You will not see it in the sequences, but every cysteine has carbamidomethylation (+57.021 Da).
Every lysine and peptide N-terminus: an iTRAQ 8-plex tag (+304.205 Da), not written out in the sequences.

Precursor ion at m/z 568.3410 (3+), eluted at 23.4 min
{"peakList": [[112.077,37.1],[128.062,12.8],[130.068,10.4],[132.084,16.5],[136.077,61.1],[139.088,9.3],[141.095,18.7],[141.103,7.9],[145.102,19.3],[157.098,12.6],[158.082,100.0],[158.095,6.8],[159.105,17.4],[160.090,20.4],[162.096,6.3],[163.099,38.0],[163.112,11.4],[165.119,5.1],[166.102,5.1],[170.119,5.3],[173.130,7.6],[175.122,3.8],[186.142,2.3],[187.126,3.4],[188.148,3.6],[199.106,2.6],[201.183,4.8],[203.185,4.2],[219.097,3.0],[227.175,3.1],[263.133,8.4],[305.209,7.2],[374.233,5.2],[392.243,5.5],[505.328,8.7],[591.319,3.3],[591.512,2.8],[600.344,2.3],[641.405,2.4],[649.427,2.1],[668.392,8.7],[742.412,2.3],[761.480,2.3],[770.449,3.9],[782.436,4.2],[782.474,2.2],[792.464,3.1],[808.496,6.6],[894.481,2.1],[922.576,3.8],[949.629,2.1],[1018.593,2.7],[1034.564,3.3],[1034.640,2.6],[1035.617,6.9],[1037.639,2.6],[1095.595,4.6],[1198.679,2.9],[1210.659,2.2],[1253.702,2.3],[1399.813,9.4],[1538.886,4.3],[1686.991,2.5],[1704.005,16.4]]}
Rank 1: SLYNLGGSKR - secure, 99%
PTMs: only the fixed ones
Molecular formula: C61[13C]14H127N21[15N]2O21
Protein match: Keratin, type II cytoskeletal 5 (KRT5, P13647)
Location: 64-73
Observed mass: 1702.001 Da
Identified fragments: Imm-Y (136.077); b3 (668.392); b2 (505.328); y7 (1035.617); y1-NH3 (158.095); y5 (808.496); b1 (392.243); b4 (782.436); y1 (175.122); y8 (1198.679); y7-NH3 (1018.593)

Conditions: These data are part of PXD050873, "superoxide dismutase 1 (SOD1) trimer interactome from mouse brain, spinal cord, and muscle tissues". Source organism: Mus musculus. Sample details: genotype: wild type; material: skeletal muscle; extract: bead-bound proteins from SOD1 pull-down. The sample was digested using trypsin. The spectra were recorded on 5800 TOF/TOF.